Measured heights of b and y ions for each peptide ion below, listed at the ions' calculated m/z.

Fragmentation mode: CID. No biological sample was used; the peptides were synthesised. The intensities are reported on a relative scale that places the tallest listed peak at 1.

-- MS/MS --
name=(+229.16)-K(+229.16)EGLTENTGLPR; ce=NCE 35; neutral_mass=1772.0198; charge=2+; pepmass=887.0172
# Mass	I	annotation
272.172	0.06	y2
442.277	0.06	y4
543.325	0.19	y5
587.428	0.69	b1
615.858	0.31	b7^2+
657.368	0.94	y6
666.382	0.19	b8^2+
694.893	0.44	b9^2+
716.471	0.56	b2
751.435	0.38	b10^2+
773.492	0.44	b3
786.410	0.44	y7
799.961	0.94	b11^2+
1000.542	0.31	y9
1057.564	1.00	y10
1116.667	0.44	b6
1186.606	0.50	y11
1230.709	0.12	b7
1388.779	0.19	b9
1501.863	0.38	b10
1598.915	0.31	b11

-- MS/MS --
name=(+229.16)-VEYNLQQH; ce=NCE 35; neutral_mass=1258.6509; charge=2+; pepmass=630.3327
# Mass	I	annotation
284.135	0.06	y2
329.239	0.04	b1
412.194	0.03	y3
458.281	0.14	b2
525.278	0.04	y4
639.321	0.02	y5
735.387	0.41	b4
802.384	0.07	y6
848.472	0.40	b5
931.427	0.04	y7
976.530	0.78	b6
1104.589	1.00	b7

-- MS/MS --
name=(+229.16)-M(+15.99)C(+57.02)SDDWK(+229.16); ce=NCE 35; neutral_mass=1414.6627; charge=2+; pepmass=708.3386
# Mass	I	annotation
376.276	0.06	y1
377.206	0.04	b1
537.236	0.02	b2
562.355	1.00	y2
624.268	0.04	b3
739.295	0.16	b4
792.409	0.03	y4
854.322	0.49	b5
879.441	0.03	y5
1039.472	0.06	y6
1040.401	0.04	b6

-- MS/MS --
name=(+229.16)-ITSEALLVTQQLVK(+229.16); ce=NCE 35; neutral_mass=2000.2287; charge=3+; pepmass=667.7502
# Mass	I	annotation
358.747	0.11	y4^2+
376.276	0.95	y1
422.776	0.08	y5^2+
473.300	0.06	y6^2+
475.344	1.00	y2
522.834	0.03	y7^2+
588.428	0.35	y3
635.918	0.02	y9^2+
716.487	0.19	y4
731.414	0.05	b5
844.498	0.16	b6
945.593	0.08	y6
957.582	0.13	b7
1056.650	0.29	b8
1157.745	0.05	y8
1285.756	0.02	b10

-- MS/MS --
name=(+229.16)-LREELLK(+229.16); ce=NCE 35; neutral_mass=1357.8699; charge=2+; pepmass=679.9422
# Mass	I	annotation
343.254	0.13	b1
376.276	0.56	y1
435.766	0.01	b5^2+
489.360	0.15	y2
492.308	0.03	b6^2+
499.355	0.20	b2
508.819	0.13	y6^2+
602.444	1.00	y3
628.398	0.22	b3
731.486	0.22	y4
757.441	0.45	b4
860.529	0.37	y5
870.525	0.17	b5
983.609	0.44	b6
1016.630	0.08	y6

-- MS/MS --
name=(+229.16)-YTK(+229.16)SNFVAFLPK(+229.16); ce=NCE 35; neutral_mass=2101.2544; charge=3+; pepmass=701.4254
# Mass	I	annotation
376.276	0.11	y1
393.234	0.02	b1
426.273	0.02	b3^2+
469.789	0.01	b4^2+
473.328	0.92	y2
526.811	0.14	b5^2+
586.413	0.37	y3
600.345	0.50	b6^2+
649.879	0.50	b7^2+
685.398	0.46	b8^2+
733.481	0.15	y4
758.932	1.00	b9^2+
804.518	0.26	y5
815.474	0.76	b10^2+
855.521	0.05	y11^2+
903.586	0.07	y6
938.571	0.01	b4
1050.655	0.02	y7
1516.856	0.01	b9
1629.940	0.02	b10

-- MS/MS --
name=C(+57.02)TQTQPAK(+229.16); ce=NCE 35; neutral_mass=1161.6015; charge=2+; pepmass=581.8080
# Mass	I	annotation
262.086	0.02	b2
376.276	0.07	y1
390.144	0.05	b3
447.313	0.03	y2
451.269	0.03	y6^2+
491.192	0.10	b4
501.793	0.03	y7^2+
544.366	1.00	y3
619.250	0.46	b5
672.424	0.09	y4
716.303	0.01	b6
773.472	0.07	y5
787.340	0.03	b7
901.530	0.02	y6